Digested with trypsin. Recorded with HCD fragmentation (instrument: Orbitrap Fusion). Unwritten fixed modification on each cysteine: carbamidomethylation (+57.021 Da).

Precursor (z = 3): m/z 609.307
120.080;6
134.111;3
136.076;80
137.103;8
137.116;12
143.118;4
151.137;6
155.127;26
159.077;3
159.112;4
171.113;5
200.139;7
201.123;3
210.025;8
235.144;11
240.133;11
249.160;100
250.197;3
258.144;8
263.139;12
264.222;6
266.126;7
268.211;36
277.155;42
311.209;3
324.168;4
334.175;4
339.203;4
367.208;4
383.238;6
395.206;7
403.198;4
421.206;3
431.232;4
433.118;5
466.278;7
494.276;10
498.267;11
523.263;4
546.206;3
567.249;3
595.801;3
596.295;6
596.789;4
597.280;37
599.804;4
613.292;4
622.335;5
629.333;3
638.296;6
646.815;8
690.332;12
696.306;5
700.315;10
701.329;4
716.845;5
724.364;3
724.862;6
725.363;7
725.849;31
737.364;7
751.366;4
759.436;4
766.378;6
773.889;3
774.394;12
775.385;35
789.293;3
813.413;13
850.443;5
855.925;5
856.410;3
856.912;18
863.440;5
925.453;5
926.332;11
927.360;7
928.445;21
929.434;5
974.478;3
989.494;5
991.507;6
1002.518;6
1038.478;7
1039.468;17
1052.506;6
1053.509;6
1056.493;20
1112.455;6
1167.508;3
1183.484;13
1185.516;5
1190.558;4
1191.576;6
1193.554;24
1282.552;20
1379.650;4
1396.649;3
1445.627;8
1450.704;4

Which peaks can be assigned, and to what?
y1 +K(+8) 155.127, y2 +I 268.211, y3 +D 383.238, y4 +D 498.267, y5 +D 613.292, y7 +LS 813.413, y8 +D 928.445, y9 +Q 1056.493, y10 +H 1193.554, y10++ 597.280, y11++ +V 646.815, y12 +S 1379.650, y12++ 690.332, y13 +A 1450.704, y13++ 725.849, y14++ +V 775.385, y15++ +Y 856.912, b2 +IY 277.155, y1-H2O 137.116, y9-H2O 1038.478, y9-NH3 1039.468, y11-NH3++ 638.296, y13-H2O++ 716.845, y14-H2O++ 766.378, a2 249.160, internal VA-CO 143.118, internal AS 159.077, internal VA 171.113, internal LS 201.123, internal YV-CO 235.144, internal VAS-H2O 240.133, internal VAS 258.144, internal YV 263.139, internal HQ 266.126, internal SVH 324.168, internal YVA 334.175, internal ASVH 395.206, internal YVAS 421.206, internal SDDD 433.118, imm. Y 136.076

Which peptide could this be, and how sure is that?
  IYVASVHQDLSDDDIK(+8), almost certain

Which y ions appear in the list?
y1, y2, y3, y4, y5, y7, y8, y9, y10, y11, y12, y13, y14 and y15.

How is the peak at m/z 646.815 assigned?
m/z 646.815 corresponds to y11++, i.e. the last 11 residues (VHQDLSDDDIK), charge 2+.

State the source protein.
Poly(U)-binding-splicing factor PUF60 (PUF60, Q9UHX1), residues 228 to 243.